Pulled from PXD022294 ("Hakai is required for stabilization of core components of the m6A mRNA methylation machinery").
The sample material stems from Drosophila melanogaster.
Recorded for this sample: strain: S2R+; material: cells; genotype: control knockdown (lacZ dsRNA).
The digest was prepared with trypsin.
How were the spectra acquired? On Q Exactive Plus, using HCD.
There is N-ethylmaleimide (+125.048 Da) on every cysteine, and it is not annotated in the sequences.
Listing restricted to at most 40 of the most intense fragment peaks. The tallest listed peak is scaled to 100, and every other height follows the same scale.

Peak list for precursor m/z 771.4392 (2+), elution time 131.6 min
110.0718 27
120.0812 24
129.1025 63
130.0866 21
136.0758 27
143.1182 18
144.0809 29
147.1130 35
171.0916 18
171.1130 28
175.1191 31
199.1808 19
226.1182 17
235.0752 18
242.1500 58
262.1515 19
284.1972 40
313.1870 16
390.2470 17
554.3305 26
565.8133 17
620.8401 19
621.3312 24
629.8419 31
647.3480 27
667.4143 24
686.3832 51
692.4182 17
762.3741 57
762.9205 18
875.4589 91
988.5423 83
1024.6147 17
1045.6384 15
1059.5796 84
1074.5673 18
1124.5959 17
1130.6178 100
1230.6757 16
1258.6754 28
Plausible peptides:
1. GLLQAALLDQEKSR: 0.99
Mods: none; Formula: C66H116N20O22; Calculated mass: 1540.8573 Da; Intensity explained: 69%; Bond coverage: 11 of 13; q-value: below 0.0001; Protein match: Nuclear pore complex protein Nup214 (Nup214, Q9W1X4); Location: 792-805; Protein's organism: Drosophila melanogaster; Precursor neutral mass: 1540.864 Da; Order taken from the database: G1-L2, Q10-E11
Interpreted peaks: y1 (175.12), y2 (262.15), y3 (390.25), y5 (647.35), y6 (762.37), y7 (875.46), y8 (988.54), y9 (1059.58), y10 (1130.62), y10^2+ (565.81), y11 (1258.68), y11^2+ (629.84), y12^2+ (686.38), b2 (171.11), b3 (284.20), b6 (554.33), b7 (667.41), y11-H2O^2+ (620.84), y11-NH3^2+ (621.33), a2 (143.12), prec-NH3^2+ (762.92), int(LQ) (242.15), int(LQA) (313.19)